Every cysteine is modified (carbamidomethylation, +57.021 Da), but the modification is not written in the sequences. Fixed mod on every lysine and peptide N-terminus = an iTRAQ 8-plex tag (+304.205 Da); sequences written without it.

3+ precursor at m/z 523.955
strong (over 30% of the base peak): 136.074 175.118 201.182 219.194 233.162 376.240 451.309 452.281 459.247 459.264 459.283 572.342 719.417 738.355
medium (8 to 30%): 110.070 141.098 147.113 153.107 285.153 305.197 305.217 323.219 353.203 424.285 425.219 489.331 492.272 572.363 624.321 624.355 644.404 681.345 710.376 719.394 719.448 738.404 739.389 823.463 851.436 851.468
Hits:
* FGDGGIFIGNLR: 99%
Mods: only the fixed ones
Molecular formula: C65[13C]7H112N19[15N]O19
Monoisotopic mass: 1568.8618 Da
Share of listed intensity explained: 47%
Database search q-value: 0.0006
Neutral mass: 1568.843 Da
Ions assigned:
175.118 y1+
285.153 internal-IGN
424.285 a1+
452.281 b1+
459.264 y4+
572.342 y5+
624.321 b3+
681.345 b4+
710.376 a5+
719.417 y6+
738.355 b5+
823.463 a6+
851.468 b6+

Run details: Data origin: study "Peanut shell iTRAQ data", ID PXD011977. Sample from Arachis hypogaea. iTRAQ-labelled peptides pooled, fractionated by high-pH (pH 9.8) reversed-phase HPLC on a Prominence system, fractions analysed on a TripleTOF 5600. Sample details: run type: fraction series; material: shell; extract: high-pH reversed-phase peptide fraction; itraq channels: mixed treatment conditions. Protease used: trypsin. Instrument: TripleTOF 5600.